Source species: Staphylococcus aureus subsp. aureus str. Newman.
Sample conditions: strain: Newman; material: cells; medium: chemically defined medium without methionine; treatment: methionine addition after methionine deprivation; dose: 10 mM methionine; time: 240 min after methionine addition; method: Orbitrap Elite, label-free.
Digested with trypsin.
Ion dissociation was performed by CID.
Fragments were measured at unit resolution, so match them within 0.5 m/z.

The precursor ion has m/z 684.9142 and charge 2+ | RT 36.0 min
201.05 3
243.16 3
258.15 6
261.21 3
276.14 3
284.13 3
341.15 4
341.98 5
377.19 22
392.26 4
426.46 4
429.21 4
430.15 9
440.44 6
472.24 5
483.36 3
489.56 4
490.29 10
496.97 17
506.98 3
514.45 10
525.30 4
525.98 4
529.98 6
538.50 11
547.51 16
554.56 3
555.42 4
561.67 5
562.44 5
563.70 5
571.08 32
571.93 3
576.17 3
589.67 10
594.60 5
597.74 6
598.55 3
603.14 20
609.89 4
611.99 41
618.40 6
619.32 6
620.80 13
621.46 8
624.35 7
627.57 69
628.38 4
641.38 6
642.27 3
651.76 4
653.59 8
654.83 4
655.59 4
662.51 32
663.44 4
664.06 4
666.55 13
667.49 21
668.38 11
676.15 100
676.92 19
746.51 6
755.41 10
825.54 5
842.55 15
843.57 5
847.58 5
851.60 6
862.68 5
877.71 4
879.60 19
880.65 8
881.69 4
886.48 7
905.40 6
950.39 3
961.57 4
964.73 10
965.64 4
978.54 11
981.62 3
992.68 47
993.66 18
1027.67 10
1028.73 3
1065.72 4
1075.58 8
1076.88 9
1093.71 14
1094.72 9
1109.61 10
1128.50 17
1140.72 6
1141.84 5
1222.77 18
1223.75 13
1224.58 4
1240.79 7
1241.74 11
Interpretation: DILK(cam)RPVITEK
Reliability: 0.90
PTMs: carbamidomethylation on K4 | Calculated mass: 1367.8137 Da | Error: +0.1 ppm | Cleavages seen: 8 of 10 | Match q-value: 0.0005 | Protein match: Large ribosomal subunit protein uL23 (rplW, A6QJ90) | Location: 5-15 | Neutral mass: 1367.814 Da | Order taken from the database: R5-V7
Interpreted peaks:
276.14 y(2)
377.19 y(3)
490.29 y(4)
842.55 y(7)
1027.67 y(8)
514.45 y(8)++
1140.72 y(9)
571.08 y(9)++
627.57 y(10)++
879.60 b(7)
992.68 b(8)
496.97 b(8)++
1093.71 b(9)
547.51 b(9)++
1222.77 b(10)
611.99 b(10)++
258.15 y(2)-H2O
825.54 y(7)-NH3
851.60 a(7)
1065.72 a(9)
676.15 precursor-H2O++
843.57 y(7) iso1
880.65 b(7) iso1
993.66 b(8) iso1
1028.73 y(8) iso1
1094.72 b(9) iso1
1141.84 y(9) iso1
1223.75 b(10) iso1